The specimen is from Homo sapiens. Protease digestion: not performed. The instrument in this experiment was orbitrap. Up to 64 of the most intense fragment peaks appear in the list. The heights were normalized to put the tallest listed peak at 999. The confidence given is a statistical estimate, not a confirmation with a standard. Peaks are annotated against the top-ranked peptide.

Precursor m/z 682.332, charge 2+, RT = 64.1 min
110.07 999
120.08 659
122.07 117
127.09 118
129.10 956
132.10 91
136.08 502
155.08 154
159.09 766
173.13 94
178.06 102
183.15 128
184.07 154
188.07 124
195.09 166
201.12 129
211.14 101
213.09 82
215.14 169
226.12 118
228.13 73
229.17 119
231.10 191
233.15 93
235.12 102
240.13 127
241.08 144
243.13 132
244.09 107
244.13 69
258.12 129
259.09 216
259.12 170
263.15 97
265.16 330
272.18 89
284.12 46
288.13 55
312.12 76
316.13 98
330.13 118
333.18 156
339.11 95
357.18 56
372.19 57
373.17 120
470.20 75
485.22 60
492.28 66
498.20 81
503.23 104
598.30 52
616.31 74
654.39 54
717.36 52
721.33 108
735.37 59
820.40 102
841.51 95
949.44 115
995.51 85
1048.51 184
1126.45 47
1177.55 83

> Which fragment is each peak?
mz,ion
132.10,y1
159.09,imm. W
215.14,y2-H2O
231.10,a2
233.15,y2
241.08,b2-H2O
259.09,b2
312.12,b3-H2O
330.13,b3
357.18,internal-INE
372.19,internal-NEK
492.28,y4
498.20,b4-H2O
503.23,internal-NEKM
717.36,y6-H2O
735.37,y6

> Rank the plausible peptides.
* EEAWINEKMTL [secure]

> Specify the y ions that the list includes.
y1, y2, y4 and y6.